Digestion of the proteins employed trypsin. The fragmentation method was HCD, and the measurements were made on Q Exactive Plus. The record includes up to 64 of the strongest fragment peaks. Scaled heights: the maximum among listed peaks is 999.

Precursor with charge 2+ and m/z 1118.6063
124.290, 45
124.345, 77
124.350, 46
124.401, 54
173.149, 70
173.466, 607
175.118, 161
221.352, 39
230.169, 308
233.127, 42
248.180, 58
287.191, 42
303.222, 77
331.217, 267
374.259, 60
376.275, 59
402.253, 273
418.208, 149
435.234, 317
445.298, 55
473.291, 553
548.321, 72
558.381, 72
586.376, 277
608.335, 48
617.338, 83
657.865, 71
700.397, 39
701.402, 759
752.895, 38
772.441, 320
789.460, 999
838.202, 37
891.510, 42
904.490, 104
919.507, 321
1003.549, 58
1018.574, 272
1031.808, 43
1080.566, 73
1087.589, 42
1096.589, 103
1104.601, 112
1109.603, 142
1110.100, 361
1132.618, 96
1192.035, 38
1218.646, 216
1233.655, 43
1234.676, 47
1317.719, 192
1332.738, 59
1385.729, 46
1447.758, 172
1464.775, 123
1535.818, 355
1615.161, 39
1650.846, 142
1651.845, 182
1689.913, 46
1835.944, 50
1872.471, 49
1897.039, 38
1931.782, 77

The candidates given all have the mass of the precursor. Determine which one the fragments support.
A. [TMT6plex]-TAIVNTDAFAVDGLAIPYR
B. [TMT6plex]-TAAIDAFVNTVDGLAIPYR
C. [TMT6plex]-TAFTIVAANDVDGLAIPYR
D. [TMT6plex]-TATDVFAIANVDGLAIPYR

[TMT6plex]-TAAIDAFVNTVDGLAIPYR, option B. Count of matched b and y ions: 11 for A, 24 for B, 11 for C and 11 for D.

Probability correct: 0.99
Interpreted peaks: {"175.12": "y1", "230.17": "intact tag", "303.22": "a1", "331.22": "b1", "374.26": "a2", "402.25": "b2", "418.21": "y3-NH3", "435.23": "y3", "445.30": "a3", "473.29": "b3", "548.32": "y4", "558.38": "a4", "586.38": "b4", "701.40": "b5", "772.44": "b6", "789.46": "y7", "891.51": "a7", "904.49": "y8", "919.51": "b7", "1003.55": "y9", "1018.57": "b8", "1104.60": "y10", "1109.60": "parent-H2O^2+", "1110.10": "parent-NH3^2+", "1132.62": "b9", "1218.65": "y11", "1233.66": "b10", "1317.72": "y12", "1332.74": "b11", "1447.76": "b12", "1464.78": "y13", "1535.82": "y14", "1650.85": "y15", "1651.85": "y15 13C"}